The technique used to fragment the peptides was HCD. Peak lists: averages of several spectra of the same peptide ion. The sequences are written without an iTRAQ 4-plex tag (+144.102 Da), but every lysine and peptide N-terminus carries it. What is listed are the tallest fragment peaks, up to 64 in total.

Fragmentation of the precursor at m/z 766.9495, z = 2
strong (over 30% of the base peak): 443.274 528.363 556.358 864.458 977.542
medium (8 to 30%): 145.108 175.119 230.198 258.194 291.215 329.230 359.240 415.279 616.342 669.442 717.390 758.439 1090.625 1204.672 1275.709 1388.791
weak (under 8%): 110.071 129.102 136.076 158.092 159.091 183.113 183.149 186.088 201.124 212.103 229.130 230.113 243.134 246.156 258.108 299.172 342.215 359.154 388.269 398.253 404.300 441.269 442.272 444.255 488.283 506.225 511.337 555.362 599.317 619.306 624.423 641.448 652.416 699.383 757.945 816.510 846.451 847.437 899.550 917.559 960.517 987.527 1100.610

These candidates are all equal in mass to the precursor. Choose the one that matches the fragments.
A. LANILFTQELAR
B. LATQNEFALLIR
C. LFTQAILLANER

A
Per candidate, the matched b and y ions number 18 for A, 6 for B and 4 for C.

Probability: 99%
Assignments:
y1: 175.119
y2: 246.156
y3: 359.240
y4: 488.283
y5: 616.342
y6: 717.390
y7: 864.458
y8: 977.542
y9: 1090.625
y10: 1204.672
y11: 1275.709
b1: 258.194
b2: 329.230
b3: 443.274
b4: 556.358
b5: 669.442
b6: 816.510
b7: 917.559
y1-NH3: 158.092
y2-NH3: 229.130
y3-NH3: 342.215
y5-NH3: 599.317
y6-H2O: 699.383
y7-H2O: 846.451
y7-NH3: 847.437
y8-NH3: 960.517
b5-NH3: 652.416
b7-H2O: 899.550
a1: 230.198
a3: 415.279
a4: 528.363
a5: 641.448
prec-H2O++: 757.945
prec-NH3++: 758.439
int(AN): 186.088
int(TQ-H2O): 212.103
int(TQ): 230.113
int(EL): 243.134
int(QE): 258.108
int(ANI): 299.172
int(TQE): 359.154
int(FTQE): 506.225
whole tag: 145.108